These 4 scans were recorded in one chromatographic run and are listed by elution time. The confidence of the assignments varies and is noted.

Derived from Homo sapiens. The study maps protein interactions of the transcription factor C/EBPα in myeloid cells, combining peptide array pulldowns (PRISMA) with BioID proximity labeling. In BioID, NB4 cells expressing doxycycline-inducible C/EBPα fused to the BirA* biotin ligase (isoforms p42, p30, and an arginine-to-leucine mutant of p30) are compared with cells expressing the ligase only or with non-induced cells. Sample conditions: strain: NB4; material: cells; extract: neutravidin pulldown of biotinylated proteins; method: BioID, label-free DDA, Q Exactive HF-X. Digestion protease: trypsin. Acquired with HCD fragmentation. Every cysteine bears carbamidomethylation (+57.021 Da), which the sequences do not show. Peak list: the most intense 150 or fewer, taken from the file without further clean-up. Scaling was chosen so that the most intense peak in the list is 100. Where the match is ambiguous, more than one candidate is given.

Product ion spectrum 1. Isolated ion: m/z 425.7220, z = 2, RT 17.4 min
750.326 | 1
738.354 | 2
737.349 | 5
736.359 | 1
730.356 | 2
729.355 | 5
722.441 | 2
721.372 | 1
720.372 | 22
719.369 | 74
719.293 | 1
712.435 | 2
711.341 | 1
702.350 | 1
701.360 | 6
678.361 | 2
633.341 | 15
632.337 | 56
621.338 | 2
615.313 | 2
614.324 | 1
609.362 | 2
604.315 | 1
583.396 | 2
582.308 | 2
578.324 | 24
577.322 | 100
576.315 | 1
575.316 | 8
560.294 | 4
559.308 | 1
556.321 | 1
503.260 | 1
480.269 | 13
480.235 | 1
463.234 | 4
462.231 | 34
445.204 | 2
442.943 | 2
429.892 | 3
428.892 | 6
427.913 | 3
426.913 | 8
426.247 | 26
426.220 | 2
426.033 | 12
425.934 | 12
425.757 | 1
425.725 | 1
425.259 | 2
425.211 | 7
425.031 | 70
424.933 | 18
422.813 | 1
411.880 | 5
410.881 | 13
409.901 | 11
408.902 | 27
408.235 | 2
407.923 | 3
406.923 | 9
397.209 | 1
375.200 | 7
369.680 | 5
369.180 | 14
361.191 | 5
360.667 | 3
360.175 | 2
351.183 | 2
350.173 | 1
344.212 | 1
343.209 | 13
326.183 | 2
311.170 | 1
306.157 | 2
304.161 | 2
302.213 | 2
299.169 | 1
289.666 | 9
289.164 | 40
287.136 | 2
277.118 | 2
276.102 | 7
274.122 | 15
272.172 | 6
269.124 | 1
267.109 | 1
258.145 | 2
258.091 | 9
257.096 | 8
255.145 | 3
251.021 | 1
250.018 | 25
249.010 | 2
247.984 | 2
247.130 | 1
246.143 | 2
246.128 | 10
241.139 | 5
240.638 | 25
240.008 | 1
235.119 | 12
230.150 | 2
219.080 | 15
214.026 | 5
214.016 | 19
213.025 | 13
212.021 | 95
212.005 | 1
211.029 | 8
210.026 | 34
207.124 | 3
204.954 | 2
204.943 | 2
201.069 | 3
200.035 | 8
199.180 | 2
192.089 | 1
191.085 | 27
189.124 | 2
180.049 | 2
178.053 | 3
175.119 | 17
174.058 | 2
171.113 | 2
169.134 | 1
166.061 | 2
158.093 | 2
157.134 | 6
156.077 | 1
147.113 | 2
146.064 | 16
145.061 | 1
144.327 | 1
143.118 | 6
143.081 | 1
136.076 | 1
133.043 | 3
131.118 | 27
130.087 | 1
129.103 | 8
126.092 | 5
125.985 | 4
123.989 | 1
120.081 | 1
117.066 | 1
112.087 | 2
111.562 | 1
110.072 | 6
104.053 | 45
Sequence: ICPHAPR
Estimated probability: 99%
Could also be: n/a
Backbone bonds with an ion: 6 of 6
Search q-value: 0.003
Peptide ends: one end was not made by the enzyme
Assigned peaks: y5 at 577.32, y5^2+ at 289.16, y4^2+ at 240.64, y5 13C at 578.32, y1 at 175.12, b2 at 274.12, y6^2+ at 369.18, y3 at 343.21, y4 at 480.27, a2 at 246.13, y5^2+ 13C at 289.67, Imm-H at 110.07, y2 at 272.17, y4^2+ 13C at 241.14, y6^2+ 13C at 369.68, y6 at 737.35, y5-NH3 at 560.29, y2-NH3 at 255.15, y6-NH3^2+ at 360.67, Imm-C(cam) at 133.04, y3-NH3 at 326.18, int(PHA) at 306.16, Imm-R-NH3 at 112.09, y6 13C at 738.35, y1-NH3 at 158.09, a2 13C at 247.13, prec^2+ at 425.73, y3 13C at 344.21

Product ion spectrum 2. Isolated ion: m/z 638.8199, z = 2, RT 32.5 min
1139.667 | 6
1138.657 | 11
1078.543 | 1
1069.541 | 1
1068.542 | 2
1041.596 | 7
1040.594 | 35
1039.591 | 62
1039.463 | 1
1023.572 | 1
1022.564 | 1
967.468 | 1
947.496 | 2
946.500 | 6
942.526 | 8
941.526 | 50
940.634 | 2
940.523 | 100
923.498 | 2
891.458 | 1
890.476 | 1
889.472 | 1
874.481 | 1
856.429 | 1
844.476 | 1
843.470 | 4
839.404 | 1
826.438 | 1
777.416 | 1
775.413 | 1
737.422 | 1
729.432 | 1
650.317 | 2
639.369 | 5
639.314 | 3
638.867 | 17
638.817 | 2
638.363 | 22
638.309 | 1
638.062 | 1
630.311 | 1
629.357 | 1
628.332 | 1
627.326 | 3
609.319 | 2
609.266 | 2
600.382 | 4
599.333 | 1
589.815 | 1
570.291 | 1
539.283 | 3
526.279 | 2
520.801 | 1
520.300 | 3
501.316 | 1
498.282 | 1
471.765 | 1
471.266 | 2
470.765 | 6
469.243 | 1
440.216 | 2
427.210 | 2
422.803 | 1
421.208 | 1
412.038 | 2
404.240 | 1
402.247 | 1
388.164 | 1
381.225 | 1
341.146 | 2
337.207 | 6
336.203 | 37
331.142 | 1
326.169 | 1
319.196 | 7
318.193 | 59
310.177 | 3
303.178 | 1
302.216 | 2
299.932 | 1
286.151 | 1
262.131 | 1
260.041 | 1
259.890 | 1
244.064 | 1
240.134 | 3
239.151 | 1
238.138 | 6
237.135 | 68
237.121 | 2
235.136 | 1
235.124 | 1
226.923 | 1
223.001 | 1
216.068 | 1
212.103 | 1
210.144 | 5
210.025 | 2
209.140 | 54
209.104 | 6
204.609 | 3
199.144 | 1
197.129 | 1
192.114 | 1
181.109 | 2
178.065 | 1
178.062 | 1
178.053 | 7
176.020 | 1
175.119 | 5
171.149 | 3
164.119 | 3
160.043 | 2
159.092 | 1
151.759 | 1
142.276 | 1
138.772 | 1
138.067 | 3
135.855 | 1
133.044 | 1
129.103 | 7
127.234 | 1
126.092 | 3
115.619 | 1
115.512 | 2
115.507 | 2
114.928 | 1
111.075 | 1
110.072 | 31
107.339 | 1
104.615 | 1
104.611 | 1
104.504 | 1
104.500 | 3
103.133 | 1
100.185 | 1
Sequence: HAAFVTPDQKY
Estimated probability: 85%
Could also be: n/a
Backbone bonds with an ion: 7 of 10
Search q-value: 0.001
Peptide ends: one end was not made by the enzyme
Assigned peaks: Imm-H at 110.07, b2 at 209.10, b6 at 627.33, y2 at 310.18, prec^2+ 13C at 639.31, b10-H2O^2+ at 539.28, a2 at 181.11, b4 at 427.21, prec^2+ at 638.82, y5 at 650.32, b5 at 526.28, y9 at 1068.54, b6-H2O at 609.32, b8 at 839.40, b6 13C at 628.33, y3-NH3 at 421.21, y10^2+ at 570.29, b3-H2O at 262.13, b10-NH3 at 1078.54, Imm-H 13C at 111.08, a6 at 599.33, y9 13C at 1069.54, prec-NH3^2+ at 630.31, a5 at 498.28, b9 at 967.47

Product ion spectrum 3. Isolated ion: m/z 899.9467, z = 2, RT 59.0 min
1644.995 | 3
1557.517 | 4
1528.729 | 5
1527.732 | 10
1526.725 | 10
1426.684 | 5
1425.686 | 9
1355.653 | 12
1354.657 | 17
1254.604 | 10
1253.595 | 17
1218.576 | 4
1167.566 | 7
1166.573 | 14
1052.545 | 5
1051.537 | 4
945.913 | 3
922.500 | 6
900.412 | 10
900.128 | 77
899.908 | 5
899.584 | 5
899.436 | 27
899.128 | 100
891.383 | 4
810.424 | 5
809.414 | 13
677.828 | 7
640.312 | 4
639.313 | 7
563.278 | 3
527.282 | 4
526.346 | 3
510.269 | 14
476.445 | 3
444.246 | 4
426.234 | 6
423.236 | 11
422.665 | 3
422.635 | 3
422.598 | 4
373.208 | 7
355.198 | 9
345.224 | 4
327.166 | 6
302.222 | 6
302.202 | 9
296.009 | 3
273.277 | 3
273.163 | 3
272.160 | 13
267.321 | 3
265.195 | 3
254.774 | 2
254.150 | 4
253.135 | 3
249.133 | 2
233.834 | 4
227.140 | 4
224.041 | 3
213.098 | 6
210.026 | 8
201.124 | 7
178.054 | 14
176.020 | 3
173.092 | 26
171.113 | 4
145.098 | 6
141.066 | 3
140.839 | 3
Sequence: SAITAIATSVCHGPPCR picked at isotope +1
Estimated probability: 55%
Could also be: n/a
Assigned peaks: y12 at 1354.66, b3 at 272.16, y12 13C at 1355.65, y14 at 1526.73, y14 13C at 1527.73, y13 at 1425.69, b4-H2O at 355.20, y12^2+ at 677.83, b4 at 373.21, b5-H2O at 426.23, y13 13C at 1426.68, y14 13C2 at 1528.73, b3-H2O at 254.15, b5 at 444.25, b3 13C at 273.16, b2-H2O at 141.07

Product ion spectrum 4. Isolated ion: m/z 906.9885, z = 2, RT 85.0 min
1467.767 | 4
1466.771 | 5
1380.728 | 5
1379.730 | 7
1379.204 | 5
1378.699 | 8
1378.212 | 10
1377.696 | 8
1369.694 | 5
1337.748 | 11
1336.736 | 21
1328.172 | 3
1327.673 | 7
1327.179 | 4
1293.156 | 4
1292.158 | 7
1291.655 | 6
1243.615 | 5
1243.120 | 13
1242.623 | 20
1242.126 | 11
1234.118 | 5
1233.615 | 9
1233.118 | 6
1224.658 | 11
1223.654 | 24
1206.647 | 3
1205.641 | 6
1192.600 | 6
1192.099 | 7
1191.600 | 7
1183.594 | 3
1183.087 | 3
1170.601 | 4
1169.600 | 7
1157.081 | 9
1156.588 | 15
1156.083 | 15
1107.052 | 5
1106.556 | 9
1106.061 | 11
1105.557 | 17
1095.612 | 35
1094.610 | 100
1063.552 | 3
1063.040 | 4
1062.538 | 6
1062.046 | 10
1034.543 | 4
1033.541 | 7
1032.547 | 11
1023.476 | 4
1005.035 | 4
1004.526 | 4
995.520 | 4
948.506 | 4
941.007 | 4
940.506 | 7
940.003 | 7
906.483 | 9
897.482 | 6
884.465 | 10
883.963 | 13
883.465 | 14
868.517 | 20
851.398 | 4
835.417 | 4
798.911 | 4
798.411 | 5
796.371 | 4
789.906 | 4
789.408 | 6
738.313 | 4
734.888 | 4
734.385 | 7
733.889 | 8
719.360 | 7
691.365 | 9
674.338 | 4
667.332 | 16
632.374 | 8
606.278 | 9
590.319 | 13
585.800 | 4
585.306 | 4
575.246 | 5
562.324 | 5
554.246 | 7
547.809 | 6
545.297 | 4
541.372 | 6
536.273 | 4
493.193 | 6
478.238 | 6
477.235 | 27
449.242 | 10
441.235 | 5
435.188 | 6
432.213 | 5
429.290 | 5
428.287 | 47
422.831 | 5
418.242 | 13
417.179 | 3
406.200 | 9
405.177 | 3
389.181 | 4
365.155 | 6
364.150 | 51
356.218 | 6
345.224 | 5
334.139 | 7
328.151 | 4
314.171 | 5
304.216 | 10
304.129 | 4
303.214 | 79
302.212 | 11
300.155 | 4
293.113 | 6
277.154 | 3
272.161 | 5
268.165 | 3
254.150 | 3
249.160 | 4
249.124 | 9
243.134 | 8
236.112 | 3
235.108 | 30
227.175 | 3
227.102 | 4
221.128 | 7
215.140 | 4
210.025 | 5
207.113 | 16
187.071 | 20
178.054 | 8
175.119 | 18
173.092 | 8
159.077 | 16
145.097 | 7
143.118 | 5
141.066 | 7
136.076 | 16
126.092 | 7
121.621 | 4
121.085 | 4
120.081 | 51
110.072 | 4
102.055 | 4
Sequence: AYEILEPEPTEIPALK
Estimated probability: 99%
Could also be: n/a
Backbone bonds with an ion: 8 of 15
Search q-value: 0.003
Peptide ends: one end was not made by the enzyme
Assigned peaks: y10 at 1094.61, b3 at 364.15, y4 at 428.29, y10 13C at 1095.61, b2 at 235.11, b4 at 477.24, y11 at 1223.65, y12 at 1336.74, y8 at 868.52, Imm-Y at 136.08, int(PEPTEI) at 667.33, a2 at 207.11, b5 at 590.32, y11 13C at 1224.66, y12 13C at 1337.75, a4 at 449.24, int(YEI) at 406.20, a6 at 691.37, b6 at 719.36, int(PEPTE) at 554.25, y11-H2O at 1205.64, y5 at 541.37, b4 13C at 478.24, int(EIL) at 356.22, b3 13C at 365.16, y10^2+ at 547.81, int(PTEI) at 441.24, y4 13C at 429.29, a5 at 562.32, b7-H2O at 798.41, Imm-E at 102.06, int(EPT) at 328.15, b2 13C at 236.11, y11-H2O 13C at 1206.65